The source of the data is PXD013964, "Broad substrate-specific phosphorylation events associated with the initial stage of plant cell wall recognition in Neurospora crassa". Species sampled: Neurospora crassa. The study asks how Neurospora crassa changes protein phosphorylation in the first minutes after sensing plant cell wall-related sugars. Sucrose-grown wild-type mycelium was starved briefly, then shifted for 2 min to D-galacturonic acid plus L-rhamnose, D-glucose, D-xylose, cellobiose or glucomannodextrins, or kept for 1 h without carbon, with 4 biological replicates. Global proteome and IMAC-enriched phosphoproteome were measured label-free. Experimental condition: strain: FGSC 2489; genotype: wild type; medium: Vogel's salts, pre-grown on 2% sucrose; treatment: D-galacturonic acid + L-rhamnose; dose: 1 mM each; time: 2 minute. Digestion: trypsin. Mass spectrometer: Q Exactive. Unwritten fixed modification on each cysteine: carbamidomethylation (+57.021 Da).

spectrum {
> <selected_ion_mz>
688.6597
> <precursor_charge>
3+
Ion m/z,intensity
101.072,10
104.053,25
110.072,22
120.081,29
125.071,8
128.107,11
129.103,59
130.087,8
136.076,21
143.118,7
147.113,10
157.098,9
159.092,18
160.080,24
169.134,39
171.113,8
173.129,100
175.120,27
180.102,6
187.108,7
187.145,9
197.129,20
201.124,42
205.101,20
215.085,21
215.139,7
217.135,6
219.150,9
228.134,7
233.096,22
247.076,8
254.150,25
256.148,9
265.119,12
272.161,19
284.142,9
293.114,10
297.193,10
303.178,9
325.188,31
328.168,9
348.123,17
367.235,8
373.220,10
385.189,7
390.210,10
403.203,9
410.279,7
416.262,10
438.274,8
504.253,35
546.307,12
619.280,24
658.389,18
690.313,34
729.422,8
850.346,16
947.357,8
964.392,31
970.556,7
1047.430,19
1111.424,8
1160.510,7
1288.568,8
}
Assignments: 104.053 = imm M; 175.120 = y1; 205.101 = a2; 215.085 = b2-H2O; 228.134 = internal VGA; 233.096 = b2; 254.150 = internal PVG; 272.161 = internal TLG; 303.178 = y3; 325.188 = internal PVGA; 328.168 = b3-H2O; 367.235 = internal GLPV; 385.189 = b4-H2O; 390.210 = y4; 403.203 = b4; 438.274 = internal PVGAI; 504.253 = y5; 619.280 = y6; 690.313 = y7; 850.346 = y8; 947.357 = y9-NH3; 964.392 = y9; 1047.430 = y10-CH4SO; 1111.424 = y10; 1160.510 = y11-CH4SO; 1288.568 = y13-CH4SO
Peptide: MTLGLPVGAIM[+15.9949]NCADNSGAR
Estimated probability: 99%
Close rivals: -
Chemical formula: C83H142N26O29S3
Monoisotopic mass: 2062.9598 Da
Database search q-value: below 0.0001
Protein: 60S ribosomal protein L23 (NCU02905, Q7SHJ9)
Location: 15-34
Observed mass: 2062.957 Da